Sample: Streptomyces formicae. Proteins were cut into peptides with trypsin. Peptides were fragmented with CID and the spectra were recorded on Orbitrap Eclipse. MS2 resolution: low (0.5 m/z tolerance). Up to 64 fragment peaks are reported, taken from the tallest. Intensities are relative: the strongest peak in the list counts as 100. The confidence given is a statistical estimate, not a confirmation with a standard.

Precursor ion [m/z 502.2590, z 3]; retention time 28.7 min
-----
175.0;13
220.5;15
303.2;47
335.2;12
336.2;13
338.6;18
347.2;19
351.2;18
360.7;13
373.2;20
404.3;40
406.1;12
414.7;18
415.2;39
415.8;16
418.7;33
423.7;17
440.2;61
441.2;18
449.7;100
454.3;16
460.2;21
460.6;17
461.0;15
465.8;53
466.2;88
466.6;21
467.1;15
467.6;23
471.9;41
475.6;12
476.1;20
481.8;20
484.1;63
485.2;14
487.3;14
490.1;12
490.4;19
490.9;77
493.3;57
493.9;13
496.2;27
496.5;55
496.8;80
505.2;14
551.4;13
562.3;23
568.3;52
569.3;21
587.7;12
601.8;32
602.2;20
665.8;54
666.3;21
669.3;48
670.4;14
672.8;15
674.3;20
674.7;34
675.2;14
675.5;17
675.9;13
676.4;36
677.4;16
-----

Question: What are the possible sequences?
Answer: {"[+304.2071]-VTGNC[+57.0215]TQHQR": "99%"}

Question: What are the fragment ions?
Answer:
- y1, 175.0
- y2, 303.2
- y5++, 335.2
- b1, 404.3
- y6++, 415.2
- b5++, 418.7
- y3, 440.2
- y3 iso1, 441.2
- p-H2O+++, 496.5
- y9++, 551.4
- b3, 562.3
- y4, 568.3
- y4 iso1, 569.3
- b8++, 601.8
- b9++, 665.8
- y5, 669.3
- y5 iso1, 670.4
- b4, 676.4
- b4 iso1, 677.4

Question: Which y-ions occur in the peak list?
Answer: y1, y2, y3, y4, y5, y6 and y9.